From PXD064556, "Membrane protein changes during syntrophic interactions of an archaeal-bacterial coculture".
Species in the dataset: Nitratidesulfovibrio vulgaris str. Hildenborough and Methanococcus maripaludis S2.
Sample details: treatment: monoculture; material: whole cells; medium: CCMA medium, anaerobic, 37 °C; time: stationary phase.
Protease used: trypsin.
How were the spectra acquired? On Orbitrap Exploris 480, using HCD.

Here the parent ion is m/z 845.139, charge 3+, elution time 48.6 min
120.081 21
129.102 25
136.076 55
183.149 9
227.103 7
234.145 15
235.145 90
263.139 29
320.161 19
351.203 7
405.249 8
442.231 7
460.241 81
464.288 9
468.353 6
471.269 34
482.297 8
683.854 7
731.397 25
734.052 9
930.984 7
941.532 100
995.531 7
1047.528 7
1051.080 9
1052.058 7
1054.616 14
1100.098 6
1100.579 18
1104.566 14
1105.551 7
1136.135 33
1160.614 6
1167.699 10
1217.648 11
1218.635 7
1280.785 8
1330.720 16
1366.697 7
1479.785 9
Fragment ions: 120.081 is imm(F), 129.102 is y(1)-H2O, 136.076 is imm(Y), 227.103 is PE internal, 234.145 is y(2), 235.145 is a(2), 263.139 is b(2), 320.161 is b(3), 442.231 is y(4)-H2O, 460.241 is y(4), 468.353 is KLLI internal, 471.269 is y(9)++, 482.297 is PLGTI internal, 683.854 is b(12)++, 731.397 is y(7), 941.532 is y(9), 1051.080 is y(19)++, 1054.616 is y(10), 1136.135 is y(21)++, 1167.699 is y(11), 1280.785 is y(12), 1366.697 is b(12), 1479.785 is b(13)
Peptide matches:
1) YVGLDAEETFKLLIPLGTIPESK: high, 90%
Calculated monoisotopic mass: 2532.3727 Da
Backbone bonds with an ion: 10 of 22
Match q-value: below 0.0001
Protein's organism: Methanococcus maripaludis
Neutral mass: 2532.395 Da
Residues the ladder does not order: Y1-V2, D5-K11, P15-L16, G17-I19, P20-E21, S22-K23